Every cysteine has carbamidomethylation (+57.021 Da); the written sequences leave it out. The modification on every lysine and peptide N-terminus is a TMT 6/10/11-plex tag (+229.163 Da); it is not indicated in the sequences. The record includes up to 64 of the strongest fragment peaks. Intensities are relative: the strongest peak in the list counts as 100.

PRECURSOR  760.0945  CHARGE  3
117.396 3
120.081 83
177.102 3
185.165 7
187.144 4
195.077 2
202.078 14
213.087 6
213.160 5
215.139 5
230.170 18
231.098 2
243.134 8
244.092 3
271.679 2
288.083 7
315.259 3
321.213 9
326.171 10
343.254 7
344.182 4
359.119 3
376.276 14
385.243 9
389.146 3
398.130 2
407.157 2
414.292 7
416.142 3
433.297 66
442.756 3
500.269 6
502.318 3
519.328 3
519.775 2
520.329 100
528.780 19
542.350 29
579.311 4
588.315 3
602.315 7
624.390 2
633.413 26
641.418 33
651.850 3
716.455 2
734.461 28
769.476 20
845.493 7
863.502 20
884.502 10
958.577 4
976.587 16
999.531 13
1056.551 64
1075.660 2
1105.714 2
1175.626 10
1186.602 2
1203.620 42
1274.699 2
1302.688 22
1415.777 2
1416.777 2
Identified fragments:
120.081 imm(F)
185.165 int. VI-CO
187.144 int. TL-CO
213.087 int. ET-H2O
213.160 int. VI
215.139 int. TL
230.170 cleaved tag
231.098 int. ET
243.134 int. IE
244.092 int. QD
288.083 int. DDG
315.259 a_1
326.171 int. IET-H2O
343.254 b_1
344.182 int. IET
359.119 int. QDD
376.276 y_1
414.292 b_2
416.142 int. QDDG
433.297 y_2
502.318 y_3-H2O
520.329 y_3
542.350 b_3
624.390 b_4-NH3
633.413 y_4
641.418 b_4
716.455 y_5-H2O
734.461 y_5
769.476 b_5
845.493 y_6-H2O
863.502 y_6
884.502 b_6
958.577 y_7-H2O
976.587 y_7
999.531 b_7
1056.551 b_8
1075.660 y_8
1175.626 a_9
1186.602 b_9-NH3
1203.620 b_9
1274.699 a_10
1302.688 b_10
1415.777 b_11
1416.777 b_11 M+1
Best candidate: IAQVQDDGFVIETLSGK
Assignment confidence: very high, 99%
PTMs: only the fixed ones; Chemical formula: C96[13C]8H170N22[15N]2O32; Calculated monoisotopic mass: 2277.2622 Da; Error: -0.2 ppm; Backbone bonds with an ion: 16 of 16; Neutral mass: 2277.262 Da; Residues whose order the peaks leave open: none

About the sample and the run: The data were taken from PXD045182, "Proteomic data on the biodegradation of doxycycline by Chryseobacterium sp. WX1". Sample species: Chryseobacterium sp. P567. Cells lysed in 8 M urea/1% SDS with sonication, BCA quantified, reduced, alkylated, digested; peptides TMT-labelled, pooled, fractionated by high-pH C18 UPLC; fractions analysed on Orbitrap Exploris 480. Experimental condition: strain: WX1; material: cells; time: 24 h; medium: doxycycline degradation medium. The proteins were cleaved with trypsin. Spectra from Orbitrap Exploris 480, fragmentation method HCD.